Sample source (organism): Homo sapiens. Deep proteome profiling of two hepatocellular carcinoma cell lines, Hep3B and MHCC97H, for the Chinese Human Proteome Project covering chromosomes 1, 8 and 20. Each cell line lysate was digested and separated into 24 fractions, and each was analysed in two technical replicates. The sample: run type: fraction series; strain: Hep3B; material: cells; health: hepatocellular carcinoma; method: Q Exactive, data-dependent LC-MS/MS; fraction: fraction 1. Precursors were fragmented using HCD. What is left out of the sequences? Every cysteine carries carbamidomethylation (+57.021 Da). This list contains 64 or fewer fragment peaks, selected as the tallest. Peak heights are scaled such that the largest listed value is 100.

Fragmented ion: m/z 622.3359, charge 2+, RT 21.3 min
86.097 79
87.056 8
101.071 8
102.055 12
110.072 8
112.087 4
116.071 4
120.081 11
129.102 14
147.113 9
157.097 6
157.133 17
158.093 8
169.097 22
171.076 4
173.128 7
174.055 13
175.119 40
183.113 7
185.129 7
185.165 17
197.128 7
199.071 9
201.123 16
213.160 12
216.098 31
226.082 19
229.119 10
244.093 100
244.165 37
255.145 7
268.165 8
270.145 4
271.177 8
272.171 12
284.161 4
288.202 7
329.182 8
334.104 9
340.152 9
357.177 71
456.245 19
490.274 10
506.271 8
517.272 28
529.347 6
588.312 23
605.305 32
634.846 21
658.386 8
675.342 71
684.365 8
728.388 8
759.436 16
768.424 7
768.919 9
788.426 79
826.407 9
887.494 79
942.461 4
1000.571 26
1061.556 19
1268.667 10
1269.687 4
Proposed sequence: NEIVLSAGSTPR (confidence 0.99)
PTMs: none
Calculated mass: 1242.6568 Da
Share of listed intensity explained: 66%
Backbone bonds with an ion: 8 of 11
Order not shown by the fragments: N1-E2, G8-T10
Fragment matches:
m/z 175.119: y1+
m/z 272.171: y2+
m/z 517.272: y5+
m/z 588.312: y6+
m/z 675.342: y7+
m/z 788.426: y8+
m/z 887.494: y9+
m/z 1000.571: y10+
m/z 244.093: b2+
m/z 357.177: b3+
m/z 456.245: b4+
m/z 158.093: y1-NH3+
m/z 255.145: y2-NH3+
m/z 226.082: b2-H2O+
m/z 340.152: b3-NH3+
m/z 87.056: a1+
m/z 216.098: a2+
m/z 329.182: a3+
m/z 173.128: int. LS-CO
m/z 183.113: int. LS-H2O
m/z 185.165: int. IV-CO
m/z 201.123: int. LS
m/z 213.160: int. IV
m/z 86.097: immonium L/I
m/z 102.055: immonium E
m/z 112.087: immonium R-NH3